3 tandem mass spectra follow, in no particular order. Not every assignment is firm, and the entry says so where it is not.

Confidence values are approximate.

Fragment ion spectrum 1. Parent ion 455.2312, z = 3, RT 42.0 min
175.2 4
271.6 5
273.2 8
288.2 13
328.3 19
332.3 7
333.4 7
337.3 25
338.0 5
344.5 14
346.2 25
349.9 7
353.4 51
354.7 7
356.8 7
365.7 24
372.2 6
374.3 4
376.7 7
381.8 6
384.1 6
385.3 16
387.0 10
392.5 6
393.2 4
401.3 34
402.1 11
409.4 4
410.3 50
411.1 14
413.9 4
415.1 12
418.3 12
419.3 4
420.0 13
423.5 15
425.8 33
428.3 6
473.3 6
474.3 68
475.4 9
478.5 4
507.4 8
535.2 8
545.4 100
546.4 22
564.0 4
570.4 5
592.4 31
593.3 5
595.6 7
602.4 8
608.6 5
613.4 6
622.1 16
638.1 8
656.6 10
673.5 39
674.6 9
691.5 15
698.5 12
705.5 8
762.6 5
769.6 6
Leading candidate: no peptide assigned

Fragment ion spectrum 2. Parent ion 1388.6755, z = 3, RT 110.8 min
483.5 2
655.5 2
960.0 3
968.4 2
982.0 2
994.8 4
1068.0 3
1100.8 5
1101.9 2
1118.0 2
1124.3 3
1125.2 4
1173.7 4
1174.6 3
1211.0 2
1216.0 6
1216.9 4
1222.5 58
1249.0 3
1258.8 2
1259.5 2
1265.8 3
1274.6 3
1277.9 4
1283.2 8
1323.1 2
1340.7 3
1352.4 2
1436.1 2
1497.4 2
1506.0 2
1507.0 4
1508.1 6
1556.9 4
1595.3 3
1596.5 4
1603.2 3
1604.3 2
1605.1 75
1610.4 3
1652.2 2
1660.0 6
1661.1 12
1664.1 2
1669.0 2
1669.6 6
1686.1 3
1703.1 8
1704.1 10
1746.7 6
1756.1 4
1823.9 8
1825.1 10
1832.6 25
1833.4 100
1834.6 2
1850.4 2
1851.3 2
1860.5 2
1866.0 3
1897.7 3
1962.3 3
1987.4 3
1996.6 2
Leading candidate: LASTQPGC(pam)QPTQTTDAFVLFHFPVTQC(cam)GTTVQVIEDR
Confidence: very low
Peak identities: 483.5 is b5-18; 655.5 is b7; 1068.0 is y18^2; 1100.8 is y10-17; 1101.9 is y10-17 isotope; 1118.0 is y10; 1124.3 is y19^2; 1265.8 is b12-18; 1277.9 is y11; 1507.0 is y13; 1686.1 is y15-17; 1703.1 is y15; 1832.6 is y32^2

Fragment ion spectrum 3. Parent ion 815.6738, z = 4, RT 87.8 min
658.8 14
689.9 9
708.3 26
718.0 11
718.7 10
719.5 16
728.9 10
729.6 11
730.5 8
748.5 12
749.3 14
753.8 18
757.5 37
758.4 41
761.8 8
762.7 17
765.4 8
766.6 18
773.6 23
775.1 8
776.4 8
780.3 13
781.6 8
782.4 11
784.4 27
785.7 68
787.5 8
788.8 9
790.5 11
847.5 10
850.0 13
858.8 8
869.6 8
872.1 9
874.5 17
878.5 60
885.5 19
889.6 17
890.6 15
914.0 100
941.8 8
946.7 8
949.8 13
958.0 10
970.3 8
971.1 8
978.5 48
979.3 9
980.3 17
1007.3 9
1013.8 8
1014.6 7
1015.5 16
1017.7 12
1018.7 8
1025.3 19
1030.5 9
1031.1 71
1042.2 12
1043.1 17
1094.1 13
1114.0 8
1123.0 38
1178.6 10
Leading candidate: AVAGSHPVAVQC(cam)QEAQLVVTVH(cam)RDLFGTGR
Confidence: very low
Peak identities: 718.0 is b14^2; 719.5 is b8; 757.5 is y13^2; 765.4 is y7; 790.5 is b9; 889.6 is b10; 914.0 is y16^2; 978.5 is y17^2; 1014.6 is b20-18^2; 1017.7 is b11; 1018.7 is b11 isotope; 1042.2 is y18^2

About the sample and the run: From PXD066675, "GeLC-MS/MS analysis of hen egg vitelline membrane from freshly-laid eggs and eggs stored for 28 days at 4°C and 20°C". The origin of the sample is Gallus gallus. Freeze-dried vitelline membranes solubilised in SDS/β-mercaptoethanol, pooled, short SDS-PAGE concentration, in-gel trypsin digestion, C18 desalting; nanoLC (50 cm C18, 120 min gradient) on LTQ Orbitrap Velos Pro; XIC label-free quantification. Recorded for this sample: strain: Lohmann Tradition laying hens; material: egg vitelline membrane; time: 28 days storage; treatment: storage at 4 °C. The proteins underwent trypsin digestion. Instrument: LTQ Orbitrap Velos. MS2 resolution: low (0.5 m/z tolerance).